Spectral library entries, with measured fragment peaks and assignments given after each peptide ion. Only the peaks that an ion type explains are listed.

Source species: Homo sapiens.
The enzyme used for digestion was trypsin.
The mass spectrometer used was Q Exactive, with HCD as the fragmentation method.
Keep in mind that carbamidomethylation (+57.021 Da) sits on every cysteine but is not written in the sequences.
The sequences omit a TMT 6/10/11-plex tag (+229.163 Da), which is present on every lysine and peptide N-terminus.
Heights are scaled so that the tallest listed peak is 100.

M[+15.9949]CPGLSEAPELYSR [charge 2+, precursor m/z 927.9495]
133.043: 7 immonium C(cam); 136.076: 10 immonium Y; 158.092: 12 y1-NH3; 175.119: 38 y1; 230.170: 100 cleaved tag; 245.125: 13 y2-NH3; 377.206: 9 b1; 408.188: 10 y3-NH3; 425.215: 9 y3; 473.239: 38 b2-CH4SO
509.243: 7 a2; 538.299: 31 y4; 627.313: 17 b4-CH4SO; 740.399: 15 b5-CH4SO; 764.395: 17 y6; 827.432: 11 b6-CH4SO; 835.432: 33 y7; 956.473: 13 b7-CH4SO; 1027.512: 17 b8-CH4SO; 1028.514: 19 b8-CH4SO 13C
1051.507: 12 y9; 1318.665: 42 y12
Estimated confidence: secure, 99%

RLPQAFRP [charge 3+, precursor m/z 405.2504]
112.087: 19 immonium R-NH3; 116.071: 33 y1; 120.081: 58 immonium F; 193.639: 50 b1++; 226.119: 15 int(PQ); 230.170: 34 cleaved tag; 255.145: 18 y2-NH3; 297.156: 10 int(PQA); 349.685: 8 y6-NH3++; 362.738: 30 b4++
375.214: 10 int(AFR); 386.272: 8 b1; 398.256: 27 b5++; 419.241: 19 y3; 471.791: 8 b6++; 482.330: 100 b2-NH3; 490.278: 56 y4; 596.409: 11 b3; 600.326: 13 int(PQAFR); 601.310: 58 y5-NH3
618.337: 40 y5; 707.443: 7 b4-NH3; 715.390: 40 y6; 778.478: 7 b5-NH3; 828.474: 12 y7
Estimated confidence: secure, 99%

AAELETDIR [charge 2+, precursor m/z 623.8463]
102.055: 1 immonium E; 112.087: 1 immonium R-NH3; 158.093: 4 y1-NH3; 175.119: 23 y1; 230.170: 15 cleaved tag; 243.134: 1 int(EL); 270.193: 1 y2-H2O; 271.177: 7 y2-NH3; 273.213: 5 a1; 288.203: 100 y2
301.208: 8 b1; 344.250: 3 a2; 372.245: 7 b2; 386.204: 1 y3-NH3; 403.230: 1 y3; 473.293: 4 a3; 501.288: 20 b3; 504.278: 3 y4; 586.378: 2 a4; 614.372: 12 b4
633.321: 1 y5; 715.420: 2 a5; 743.415: 12 b5; 746.405: 4 y6; 816.467: 1 a6; 826.451: 1 b6-H2O; 844.463: 3 b6; 875.447: 2 y7; 941.479: 3 b7-H2O; 946.484: 4 y8
959.489: 36 b7
Estimated confidence: secure, 99%

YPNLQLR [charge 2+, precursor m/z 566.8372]
101.071: 6 immonium Q; 136.076: 4 immonium Y; 158.093: 12 y1-NH3; 175.119: 52 y1; 212.103: 19 int(PN); 230.170: 100 cleaved tag; 242.150: 5 int(LQ); 271.177: 11 y2-NH3; 288.203: 7 y2; 325.187: 16 int(PNL)
365.239: 33 a1; 393.234: 47 b1; 399.236: 5 y3-NH3; 453.246: 13 int(PNLQ); 529.348: 5 y4; 604.331: 52 b3; 626.363: 6 y5-NH3; 643.391: 6 y5; 689.420: 18 a4; 717.415: 26 b4
723.416: 13 y6-NH3; 740.443: 77 y6; 817.477: 6 a5; 845.473: 23 b5
Estimated confidence: secure, 99%